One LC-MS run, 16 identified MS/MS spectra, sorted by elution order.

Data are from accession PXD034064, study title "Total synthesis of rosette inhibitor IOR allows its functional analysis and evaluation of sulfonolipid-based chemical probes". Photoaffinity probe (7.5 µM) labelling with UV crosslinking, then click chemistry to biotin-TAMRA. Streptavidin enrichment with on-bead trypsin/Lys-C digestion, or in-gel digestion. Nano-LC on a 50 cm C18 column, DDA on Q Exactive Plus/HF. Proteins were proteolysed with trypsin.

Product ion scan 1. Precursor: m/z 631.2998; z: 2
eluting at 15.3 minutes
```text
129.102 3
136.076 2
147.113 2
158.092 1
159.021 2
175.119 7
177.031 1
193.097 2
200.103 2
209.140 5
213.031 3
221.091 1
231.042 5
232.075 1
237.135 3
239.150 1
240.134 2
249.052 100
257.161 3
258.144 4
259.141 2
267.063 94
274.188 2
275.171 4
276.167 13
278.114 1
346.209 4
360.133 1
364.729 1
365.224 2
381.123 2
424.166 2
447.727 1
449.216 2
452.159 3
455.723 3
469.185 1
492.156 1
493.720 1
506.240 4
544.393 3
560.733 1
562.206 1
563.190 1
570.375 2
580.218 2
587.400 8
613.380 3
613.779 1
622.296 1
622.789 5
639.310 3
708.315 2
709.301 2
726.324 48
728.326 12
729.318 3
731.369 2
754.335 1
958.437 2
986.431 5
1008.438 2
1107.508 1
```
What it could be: {"HVDRDAYETR": 0.90}
Chemical formula: C52H80N18O19
Order not fixed by the main ion series: H1-V2, A6-E8
Peak annotations: 175.119: y1, 276.167: y2, 639.310: y5, 754.335: y6, 455.723: y7++, 237.135: b2, 986.431: b8, 493.720: b8++, 158.092: y1-NH3, 259.141: y2-NH3, 1008.438: y8-NH3, 1107.508: y9-NH3, 209.140: a2, 958.437: a8, 622.296: parent-H2O++, 622.789: parent-NH3++, 136.076: Imm-Y

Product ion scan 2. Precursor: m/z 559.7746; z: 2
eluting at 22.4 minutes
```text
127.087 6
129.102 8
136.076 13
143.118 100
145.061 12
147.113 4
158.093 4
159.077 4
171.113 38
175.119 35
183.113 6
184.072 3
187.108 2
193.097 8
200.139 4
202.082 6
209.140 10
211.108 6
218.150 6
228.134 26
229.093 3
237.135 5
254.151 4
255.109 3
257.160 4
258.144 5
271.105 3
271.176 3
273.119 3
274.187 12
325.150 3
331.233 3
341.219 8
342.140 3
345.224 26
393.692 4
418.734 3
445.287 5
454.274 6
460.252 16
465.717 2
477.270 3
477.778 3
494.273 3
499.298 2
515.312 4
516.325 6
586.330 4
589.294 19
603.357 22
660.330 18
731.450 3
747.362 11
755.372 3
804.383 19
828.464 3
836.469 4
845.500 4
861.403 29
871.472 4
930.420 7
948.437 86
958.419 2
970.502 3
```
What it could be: {"AVSGGSAEDAVR": 0.99}
Chemical formula: C44H75N15O19
Order not fixed by the main ion series: A1-V2
Peak annotations: 175.119: y1, 274.187: y2, 345.224: y3, 460.252: y4, 589.294: y5, 660.330: y6, 747.362: y7, 804.383: y8, 861.403: y9, 948.437: y10, 171.113: b2, 258.144: b3, 158.093: y1-NH3, 257.160: y2-NH3, 393.692: y8-H2O++, 930.420: y10-H2O, 465.717: y10-H2O++, 143.118: a2, 145.061: int(SG), 159.077: int(SA), 184.072: int(SGG-H2O), 187.108: int(VS), 202.082: int(SGG), 273.119: int(GGSA)

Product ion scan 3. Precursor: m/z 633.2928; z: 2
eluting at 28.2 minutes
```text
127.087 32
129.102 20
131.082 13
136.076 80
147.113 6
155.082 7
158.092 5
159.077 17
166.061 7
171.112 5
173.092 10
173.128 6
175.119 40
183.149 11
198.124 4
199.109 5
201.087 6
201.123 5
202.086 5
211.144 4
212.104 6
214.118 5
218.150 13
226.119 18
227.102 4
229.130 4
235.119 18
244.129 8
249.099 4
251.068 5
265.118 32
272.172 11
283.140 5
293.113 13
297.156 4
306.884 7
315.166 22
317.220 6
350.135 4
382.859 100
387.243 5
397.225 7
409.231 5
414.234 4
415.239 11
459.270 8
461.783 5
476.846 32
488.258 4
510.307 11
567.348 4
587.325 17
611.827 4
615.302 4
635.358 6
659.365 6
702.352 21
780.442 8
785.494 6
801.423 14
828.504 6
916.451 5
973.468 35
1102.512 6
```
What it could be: {"YEGDVDQAAAAR": 0.99}
Chemical formula: C52H80N16O21
From protein: tRNA methyltransferase 10 homolog B (PTSG_08201, F2UIA4)
Order not fixed by the main ion series: none
Peak annotations: 175.119: y1, 459.270: y5, 587.325: y6, 702.352: y7, 801.423: y8, 916.451: y9, 973.468: y10, 1102.512: y11, 293.113: b2, 350.135: b3, 158.092: y1-NH3, 229.130: y2-NH3, 265.118: a2, 214.118: int(AAA), 136.076: Imm-Y

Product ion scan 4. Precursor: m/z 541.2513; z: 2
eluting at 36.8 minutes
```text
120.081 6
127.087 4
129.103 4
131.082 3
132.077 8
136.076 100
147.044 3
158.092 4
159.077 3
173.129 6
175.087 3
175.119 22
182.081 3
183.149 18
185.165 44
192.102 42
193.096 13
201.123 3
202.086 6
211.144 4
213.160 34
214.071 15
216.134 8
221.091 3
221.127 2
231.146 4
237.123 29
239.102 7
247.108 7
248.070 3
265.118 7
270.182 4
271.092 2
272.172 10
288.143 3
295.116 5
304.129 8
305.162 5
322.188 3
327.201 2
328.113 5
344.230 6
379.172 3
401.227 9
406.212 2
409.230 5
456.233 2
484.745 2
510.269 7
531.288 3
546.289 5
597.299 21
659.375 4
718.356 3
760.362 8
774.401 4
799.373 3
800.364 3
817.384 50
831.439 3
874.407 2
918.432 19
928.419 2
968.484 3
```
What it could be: {"YTGYSSTFR": 0.99}
Chemical formula: C49H68N12O16
From protein: poly(ADP-ribose) glycohydrolase (PTSG_05859, F2UD00)
Order not fixed by the main ion series: S6-T7
Peak annotations: 175.119: y1, 322.188: y2, 510.269: y4, 597.299: y5, 760.362: y6, 817.384: y7, 918.432: y8, 265.118: b2, 158.092: y1-NH3, 305.162: y2-NH3, 406.212: y3-NH3, 799.373: y7-H2O, 800.364: y7-NH3, 247.108: b2-H2O, 304.129: b3-H2O, 237.123: a2, 131.082: int(TG-CO), 159.077: int(TG), 193.096: int(GY-CO), 221.091: int(GY), 120.081: Imm-F, 136.076: Imm-Y

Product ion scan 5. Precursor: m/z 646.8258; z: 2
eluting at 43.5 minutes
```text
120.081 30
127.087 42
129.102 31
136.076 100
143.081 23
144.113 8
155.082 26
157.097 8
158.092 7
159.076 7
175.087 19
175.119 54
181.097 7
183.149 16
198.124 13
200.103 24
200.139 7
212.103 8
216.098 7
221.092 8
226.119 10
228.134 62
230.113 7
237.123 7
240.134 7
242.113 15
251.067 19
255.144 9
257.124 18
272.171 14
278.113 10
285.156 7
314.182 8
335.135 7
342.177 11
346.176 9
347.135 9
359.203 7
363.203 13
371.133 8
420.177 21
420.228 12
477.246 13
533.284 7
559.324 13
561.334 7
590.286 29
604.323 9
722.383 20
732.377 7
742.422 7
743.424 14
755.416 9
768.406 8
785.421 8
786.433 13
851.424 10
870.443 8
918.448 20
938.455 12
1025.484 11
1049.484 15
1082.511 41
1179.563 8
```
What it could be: {"LPGSSEYTVSPR": 0.99}
Chemical formula: C56H89N15O20
From protein: Uncharacterized protein (PTSG_11821, F2TZK5)
Order not fixed by the main ion series: T8-V9
Peak annotations: 175.119: y1, 272.171: y2, 359.203: y3, 559.324: y5, 722.383: y6, 851.424: y7, 938.455: y8, 1025.484: y9, 1082.511: y10, 1179.563: y11, 590.286: y11++, 158.092: y1-NH3, 255.144: y2-NH3, 342.177: y3-NH3, 183.149: a2, 242.113: int(PGS), 136.076: Imm-Y

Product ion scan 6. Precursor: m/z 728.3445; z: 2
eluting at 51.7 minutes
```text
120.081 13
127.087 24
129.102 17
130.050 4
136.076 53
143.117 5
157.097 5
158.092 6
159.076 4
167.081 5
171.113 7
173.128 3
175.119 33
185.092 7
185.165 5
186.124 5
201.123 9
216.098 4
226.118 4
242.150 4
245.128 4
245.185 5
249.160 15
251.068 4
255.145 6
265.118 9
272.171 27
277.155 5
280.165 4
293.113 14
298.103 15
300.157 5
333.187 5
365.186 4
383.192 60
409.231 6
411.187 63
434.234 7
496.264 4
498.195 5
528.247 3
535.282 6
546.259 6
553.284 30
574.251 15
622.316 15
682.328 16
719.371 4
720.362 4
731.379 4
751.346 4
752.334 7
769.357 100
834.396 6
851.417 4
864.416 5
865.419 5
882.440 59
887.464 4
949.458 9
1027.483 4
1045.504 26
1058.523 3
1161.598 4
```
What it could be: {"[-17.0265]-QADLYISEGSHPR": 0.99}
Chemical formula: C63H94N18O22
From protein: Chaperonin (PTSG_03115, F2U499)
Order not fixed by the main ion series: Q1-D3
Peak annotations: 175.119: y1, 272.171: y2, 409.231: y3, 496.264: y4, 553.284: y5, 682.328: y6, 769.357: y7, 882.440: y8, 1045.504: y9, 298.103: b3, 411.187: b4, 574.251: b5, 158.092: y1-NH3, 255.145: y2-NH3, 751.346: y7-H2O, 752.334: y7-NH3, 865.419: y8-NH3, 383.192: a4, 546.259: a5, 173.128: int(IS-CO), 201.123: int(IS), 249.160: int(LY-CO), 277.155: int(LY), 300.157: int(ADL), 136.076: Imm-Y

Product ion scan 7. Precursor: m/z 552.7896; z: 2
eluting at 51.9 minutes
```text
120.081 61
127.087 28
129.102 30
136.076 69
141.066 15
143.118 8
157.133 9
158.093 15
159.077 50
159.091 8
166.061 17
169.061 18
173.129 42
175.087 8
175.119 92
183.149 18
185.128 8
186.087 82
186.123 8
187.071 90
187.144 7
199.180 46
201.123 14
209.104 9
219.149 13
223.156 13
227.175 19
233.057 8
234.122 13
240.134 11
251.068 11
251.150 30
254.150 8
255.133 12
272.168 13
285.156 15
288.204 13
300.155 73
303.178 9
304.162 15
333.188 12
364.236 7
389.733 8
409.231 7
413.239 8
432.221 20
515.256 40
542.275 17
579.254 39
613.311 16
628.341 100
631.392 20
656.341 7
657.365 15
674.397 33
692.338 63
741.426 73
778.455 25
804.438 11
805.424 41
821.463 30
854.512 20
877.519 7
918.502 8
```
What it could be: {"DALLLM[+15.9949]QER": 0.99}
Chemical formula: C46H81N13O16S
From protein: Ran-binding protein 1 (PTSG_03188, F2U4H0)
Order not fixed by the main ion series: D1-A2
Peak annotations: 175.119: y1, 304.162: y2, 432.221: y3, 579.254: y4, 692.338: y5, 805.424: y6, 918.502: y7, 187.071: b2, 300.155: b3, 413.239: b4, 158.093: y1-NH3, 515.256: y4-CH4SO, 628.341: y5-CH4SO, 741.426: y6-CH4SO, 854.512: y7-CH4SO, 169.061: b2-H2O, 159.077: a2
Apparently also in the isolation window: IHIEYLGEHNNQM[+15.9949]AGFYR, 4+, precursor 552.76. Ions: 251.150: b2, 364.236: b3, 542.275: y4, 613.311: y5, 656.341: b5

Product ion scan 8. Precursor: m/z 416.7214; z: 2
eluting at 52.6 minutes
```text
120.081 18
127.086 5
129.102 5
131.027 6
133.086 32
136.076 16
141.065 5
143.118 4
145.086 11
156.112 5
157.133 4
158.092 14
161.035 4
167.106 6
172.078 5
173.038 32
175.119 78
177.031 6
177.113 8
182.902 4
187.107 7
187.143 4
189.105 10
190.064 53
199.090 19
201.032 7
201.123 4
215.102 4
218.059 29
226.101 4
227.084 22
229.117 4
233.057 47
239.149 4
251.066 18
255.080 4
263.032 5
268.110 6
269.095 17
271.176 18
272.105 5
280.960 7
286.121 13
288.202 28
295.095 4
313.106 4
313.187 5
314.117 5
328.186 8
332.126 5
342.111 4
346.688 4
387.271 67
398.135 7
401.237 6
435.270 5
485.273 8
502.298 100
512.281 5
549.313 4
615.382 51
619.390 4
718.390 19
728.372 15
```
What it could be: {"NCLDVLR": 0.90}
From protein: PCI domain-containing protein (PTSG_10905, F2URC3)
Peak annotations: 175.119: y1, 288.202: y2, 387.271: y3, 502.298: y4, 615.382: y5, 718.390: y6, 218.059: b2, 158.092: y1-NH3, 271.176: y2-NH3, 485.273: y4-NH3, 201.032: b2-NH3, 314.117: b3-NH3, 190.064: a2, 187.107: int(DV-CO), 201.123: int(LD-CO), 215.102: int(DV), 229.117: int(LD), 328.186: int(LDV), 332.126: int(CLD)

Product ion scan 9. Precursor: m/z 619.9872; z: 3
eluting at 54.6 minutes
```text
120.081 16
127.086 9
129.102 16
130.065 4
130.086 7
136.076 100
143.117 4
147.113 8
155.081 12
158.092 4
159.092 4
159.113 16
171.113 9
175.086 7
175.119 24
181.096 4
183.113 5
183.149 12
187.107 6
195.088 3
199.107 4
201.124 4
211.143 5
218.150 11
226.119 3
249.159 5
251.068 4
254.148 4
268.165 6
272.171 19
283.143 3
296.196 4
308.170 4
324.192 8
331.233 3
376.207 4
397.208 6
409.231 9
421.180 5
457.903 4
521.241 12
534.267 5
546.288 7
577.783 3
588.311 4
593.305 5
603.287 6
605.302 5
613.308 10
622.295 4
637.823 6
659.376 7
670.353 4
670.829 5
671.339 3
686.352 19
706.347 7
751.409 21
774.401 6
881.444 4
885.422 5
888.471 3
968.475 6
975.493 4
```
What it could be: {"[-17.0265]-QVIYPGLESHPGHEIAK": 0.99}
Chemical formula: C85H128N22O25
From protein: cystathionine gamma-lyase (PTSG_08968, F2ULU1)
Order not fixed by the main ion series: Q1-I3, G6-E8, P11-E14
Peak annotations: 147.113: y1, 218.150: y2, 331.233: y3, 751.409: y7, 376.207: y7++, 888.471: y8, 975.493: y9, 637.823: y12++, 686.352: y13++, 324.192: b3, 129.102: y1-H2O, 130.086: y1-NH3, 201.124: y2-NH3, 183.113: a2, 296.196: a3, 268.165: int(PGL), 397.208: int(PGLE), 421.180: int(PGHE), 534.267: int(PGHEI), 605.302: int(PGHEIA), 136.076: Imm-Y

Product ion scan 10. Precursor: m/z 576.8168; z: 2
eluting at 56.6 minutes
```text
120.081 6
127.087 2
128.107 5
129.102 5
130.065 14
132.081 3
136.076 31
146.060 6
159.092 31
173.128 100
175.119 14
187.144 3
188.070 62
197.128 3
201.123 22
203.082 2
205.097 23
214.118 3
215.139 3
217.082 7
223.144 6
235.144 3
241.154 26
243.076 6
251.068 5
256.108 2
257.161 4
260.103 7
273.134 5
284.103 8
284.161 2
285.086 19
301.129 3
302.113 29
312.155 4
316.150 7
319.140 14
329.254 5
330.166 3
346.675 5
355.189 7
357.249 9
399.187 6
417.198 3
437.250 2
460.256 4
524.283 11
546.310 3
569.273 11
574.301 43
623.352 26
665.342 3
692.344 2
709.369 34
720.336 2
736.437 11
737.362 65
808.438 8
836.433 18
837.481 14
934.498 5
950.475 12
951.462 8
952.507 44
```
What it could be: {"TVDTIVSYVR": 0.99}
Chemical formula: C51H85N13O17
From protein: Protein disulfide-isomerase (PTSG_02152, F2U1C9)
Order not fixed by the main ion series: T1-V2, Y8-V9
Peak annotations: 175.119: y1, 437.250: y3, 524.283: y4, 623.352: y5, 736.437: y6, 837.481: y7, 952.507: y8, 201.123: b2, 316.150: b3, 417.198: b4, 257.161: y2-NH3, 934.498: y8-H2O, 399.187: b4-H2O, 173.128: a2, 312.155: int(DTI-H2O), 330.166: int(DTI), 136.076: Imm-Y

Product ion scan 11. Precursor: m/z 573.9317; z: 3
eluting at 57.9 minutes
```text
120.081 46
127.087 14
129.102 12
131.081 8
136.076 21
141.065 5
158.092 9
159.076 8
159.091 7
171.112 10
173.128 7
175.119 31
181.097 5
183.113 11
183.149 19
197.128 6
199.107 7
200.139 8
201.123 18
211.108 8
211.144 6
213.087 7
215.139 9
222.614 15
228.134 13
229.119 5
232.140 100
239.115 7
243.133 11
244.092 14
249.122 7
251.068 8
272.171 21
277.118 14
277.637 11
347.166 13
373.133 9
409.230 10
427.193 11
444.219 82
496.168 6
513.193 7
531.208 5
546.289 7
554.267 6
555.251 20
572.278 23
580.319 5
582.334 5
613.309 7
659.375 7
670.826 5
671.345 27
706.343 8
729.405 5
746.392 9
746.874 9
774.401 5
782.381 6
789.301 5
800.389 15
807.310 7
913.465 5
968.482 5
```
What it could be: {"GTNEEFEIEVQPDGR": 0.99}
Chemical formula: C72H110N20O29
From protein: Fascin (PTSG_05707, F2UAZ6)
Order not fixed by the main ion series: G1-T2, N3-E5, F6-E7
Peak annotations: 175.119: y1, 232.140: y2, 347.166: y3, 444.219: y4, 222.614: y4++, 572.278: y5, 671.345: y6, 800.389: y7, 913.465: y8, 159.076: b2, 531.208: b5, 807.310: b7, 158.092: y1-NH3, 427.193: y4-NH3, 554.267: y5-H2O, 555.251: y5-NH3, 277.637: y5-H2O++, 782.381: y7-H2O, 141.065: b2-H2O, 513.193: b5-H2O, 789.301: b7-H2O, 131.081: a2, 200.139: int(VQ-CO), 201.123: int(EV-CO), 211.108: int(EV-H2O), 213.087: int(PD), 215.139: int(EI-CO), 228.134: int(VQ), 229.119: int(EV), 243.133: int(EI), 244.092: int(NE), 249.122: int(EF-CO), 277.118: int(EF), 373.133: int(NEE), 120.081: Imm-F

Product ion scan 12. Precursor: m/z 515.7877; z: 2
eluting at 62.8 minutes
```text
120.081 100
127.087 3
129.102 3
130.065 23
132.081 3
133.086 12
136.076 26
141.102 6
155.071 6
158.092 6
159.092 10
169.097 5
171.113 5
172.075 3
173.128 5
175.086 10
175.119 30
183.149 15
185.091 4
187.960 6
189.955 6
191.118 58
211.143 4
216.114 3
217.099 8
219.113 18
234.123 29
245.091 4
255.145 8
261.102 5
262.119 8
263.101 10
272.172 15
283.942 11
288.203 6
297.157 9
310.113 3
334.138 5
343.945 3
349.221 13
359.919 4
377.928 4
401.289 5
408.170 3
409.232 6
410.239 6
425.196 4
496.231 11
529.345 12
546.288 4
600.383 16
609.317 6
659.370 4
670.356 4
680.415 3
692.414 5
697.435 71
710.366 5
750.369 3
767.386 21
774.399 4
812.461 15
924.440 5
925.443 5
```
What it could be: {"AFDPAQIIR": 0.99}
Chemical formula: C47H75N13O13
From protein: DNA-directed RNA polymerase subunit beta (PTSG_06968, F2UFB8)
Order not fixed by the main ion series: A1-F2
Peak annotations: 175.119: y1, 288.203: y2, 401.289: y3, 529.345: y4, 600.383: y5, 697.435: y6, 349.221: y6++, 812.461: y7, 219.113: b2, 334.138: b3, 158.092: y1-NH3, 680.415: y6-NH3, 191.118: a2, 141.102: int(PA-CO), 169.097: int(PA), 263.101: int(FD), 297.157: int(PAQ), 410.239: int(PAQI), 120.081: Imm-F

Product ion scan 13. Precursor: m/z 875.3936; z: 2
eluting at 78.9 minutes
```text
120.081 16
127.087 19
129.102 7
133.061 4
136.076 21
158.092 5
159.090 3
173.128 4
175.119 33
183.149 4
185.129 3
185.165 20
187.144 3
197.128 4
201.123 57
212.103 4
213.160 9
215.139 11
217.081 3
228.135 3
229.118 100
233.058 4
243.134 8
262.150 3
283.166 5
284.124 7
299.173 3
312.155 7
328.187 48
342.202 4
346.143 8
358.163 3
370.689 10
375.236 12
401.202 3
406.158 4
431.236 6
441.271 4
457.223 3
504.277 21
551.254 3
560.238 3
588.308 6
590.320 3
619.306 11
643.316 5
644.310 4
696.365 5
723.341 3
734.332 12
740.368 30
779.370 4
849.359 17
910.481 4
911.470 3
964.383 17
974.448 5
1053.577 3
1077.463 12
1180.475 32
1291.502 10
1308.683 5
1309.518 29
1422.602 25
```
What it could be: {"DLVIECLDDDDESIR": 0.90}
From protein: AP-3 complex subunit delta (PTSG_05451, F2UB91)
Peak annotations: 175.119: y1, 375.236: y3, 504.277: y4, 619.306: y5, 734.332: y6, 849.359: y7, 964.383: y8, 1077.463: y9, 1180.475: y10, 1309.518: y11, 1422.602: y12, 229.118: b2, 328.187: b3, 441.271: b4, 158.092: y1-NH3, 1291.502: y11-H2O, 201.123: a2, 185.165: int(LV-CO), 213.160: int(LV), 215.139: int(IE-CO), 217.081: int(ES), 233.058: int(EC), 243.134: int(IE), 342.202: int(VIE), 346.143: int(IEC)

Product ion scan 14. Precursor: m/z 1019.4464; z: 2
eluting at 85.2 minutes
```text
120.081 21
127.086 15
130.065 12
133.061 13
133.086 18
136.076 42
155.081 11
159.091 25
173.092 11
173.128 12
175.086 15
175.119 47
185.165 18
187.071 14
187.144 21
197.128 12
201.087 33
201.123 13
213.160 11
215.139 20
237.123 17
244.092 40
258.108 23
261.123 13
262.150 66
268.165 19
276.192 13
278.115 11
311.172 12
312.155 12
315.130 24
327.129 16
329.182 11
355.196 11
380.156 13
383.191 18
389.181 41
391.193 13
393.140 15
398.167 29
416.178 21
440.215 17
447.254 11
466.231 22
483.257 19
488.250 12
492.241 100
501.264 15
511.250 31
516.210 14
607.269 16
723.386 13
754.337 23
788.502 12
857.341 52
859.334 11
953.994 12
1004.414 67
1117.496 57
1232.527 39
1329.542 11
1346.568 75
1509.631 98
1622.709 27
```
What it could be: {"GGEATLYNDLFCFDTESR": 0.90}
From protein: Galactose oxidase (PTSG_05386, F2UA98)
Peak annotations: 175.119: y1, 262.150: y2, 391.193: y3, 492.241: y4, 607.269: y5, 754.337: y6, 857.341: y7, 1004.414: y8, 1117.496: y9, 1232.527: y10, 1346.568: y11, 1509.631: y12, 1622.709: y13, 244.092: b3, 315.130: b4, 416.178: b5, 1329.542: y11-NH3, 398.167: b5-H2O, 511.250: b6-H2O, 155.081: int(AT-H2O), 173.092: int(AT), 187.071: int(GE), 187.144: int(TL-CO), 197.128: int(TL-H2O), 201.087: int(EA), 215.139: int(TL), 258.108: int(GEA), 278.115: int(YN), 393.140: int(YND), 120.081: Imm-F, 136.076: Imm-Y

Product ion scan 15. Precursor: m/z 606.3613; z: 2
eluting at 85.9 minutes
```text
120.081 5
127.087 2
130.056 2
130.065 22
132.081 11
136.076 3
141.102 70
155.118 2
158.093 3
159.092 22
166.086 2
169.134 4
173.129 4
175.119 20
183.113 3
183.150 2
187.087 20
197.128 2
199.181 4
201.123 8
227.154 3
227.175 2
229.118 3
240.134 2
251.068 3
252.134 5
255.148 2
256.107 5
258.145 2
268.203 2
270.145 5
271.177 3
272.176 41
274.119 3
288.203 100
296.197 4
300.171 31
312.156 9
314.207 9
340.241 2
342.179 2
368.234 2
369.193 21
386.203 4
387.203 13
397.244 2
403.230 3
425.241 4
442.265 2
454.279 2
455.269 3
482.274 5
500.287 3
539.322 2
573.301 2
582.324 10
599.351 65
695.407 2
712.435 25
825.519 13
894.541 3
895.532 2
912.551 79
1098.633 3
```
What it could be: {"LWSLLPVDLR": 0.99}
Chemical formula: C58H94N14O14
From protein: Ribosomal protein rpl-27 (PTSG_05781, F2UB76)
Order not fixed by the main ion series: P6-V7
Peak annotations: 175.119: y1, 288.203: y2, 403.230: y3, 599.351: y5, 712.435: y6, 825.519: y7, 912.551: y8, 1098.633: y9, 300.171: b2, 387.203: b3, 500.287: b4, 158.093: y1-NH3, 271.177: y2-NH3, 386.203: y3-NH3, 582.324: y5-NH3, 695.407: y6-NH3, 894.541: y8-H2O, 895.532: y8-NH3, 369.193: b3-H2O, 482.274: b4-H2O, 272.176: a2, 169.134: int(PV-CO), 173.129: int(SL-CO), 183.113: int(SL-H2O), 197.128: int(PV), 199.181: int(LL-CO), 201.123: int(SL), 227.175: int(LL), 229.118: int(DL), 256.107: int(WS-H2O), 274.119: int(WS), 296.197: int(SLL-H2O), 312.156: int(PVD), 314.207: int(SLL), 425.241: int(LPVD), 159.092: Imm-W

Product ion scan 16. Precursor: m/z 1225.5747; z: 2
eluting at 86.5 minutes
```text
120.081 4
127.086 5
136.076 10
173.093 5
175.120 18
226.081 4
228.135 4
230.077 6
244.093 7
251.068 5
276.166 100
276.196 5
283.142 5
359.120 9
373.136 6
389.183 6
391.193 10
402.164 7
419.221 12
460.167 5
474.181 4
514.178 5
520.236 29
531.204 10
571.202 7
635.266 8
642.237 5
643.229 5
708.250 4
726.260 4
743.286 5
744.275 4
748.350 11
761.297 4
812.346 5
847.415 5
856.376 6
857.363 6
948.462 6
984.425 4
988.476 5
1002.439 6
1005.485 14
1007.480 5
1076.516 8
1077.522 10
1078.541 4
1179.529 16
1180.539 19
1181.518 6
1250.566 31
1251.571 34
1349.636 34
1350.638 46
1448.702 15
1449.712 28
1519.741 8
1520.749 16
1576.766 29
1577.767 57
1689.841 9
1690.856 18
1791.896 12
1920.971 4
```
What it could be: {"ATDNEETLGAVVACAGTVLDEDTR": 0.90}
From protein: SYO1-like TPR repeats domain-containing protein (PTSG_09496, F2UL63)
Peak annotations: 175.120: y1, 276.166: y2, 391.193: y3, 520.236: y4, 635.266: y5, 748.350: y6, 847.415: y7, 948.462: y8, 1005.485: y9, 1076.516: y10, 1179.529: y11, 1250.566: y12, 1349.636: y13, 1448.702: y14, 1519.741: y15, 1576.766: y16, 1689.841: y17, 173.093: b2, 402.164: b4, 531.204: b5, 761.297: b7, 1002.439: b10, 514.178: b5-NH3, 642.237: b6-H2O, 743.286: b7-H2O, 744.275: b7-NH3, 856.376: b8-H2O, 984.425: b10-H2O, 226.081: int(NE-H2O), 228.135: int(GAV), 230.077: int(DN), 244.093: int(NE), 359.120: int(DNE), 373.136: int(NEE), 460.167: int(TDNE), 474.181: int(NEET), 1077.522: y10 isotope, 1180.539: y11 isotope, 1251.571: y12 isotope, 1350.638: y13 isotope, 1690.856: y17 isotope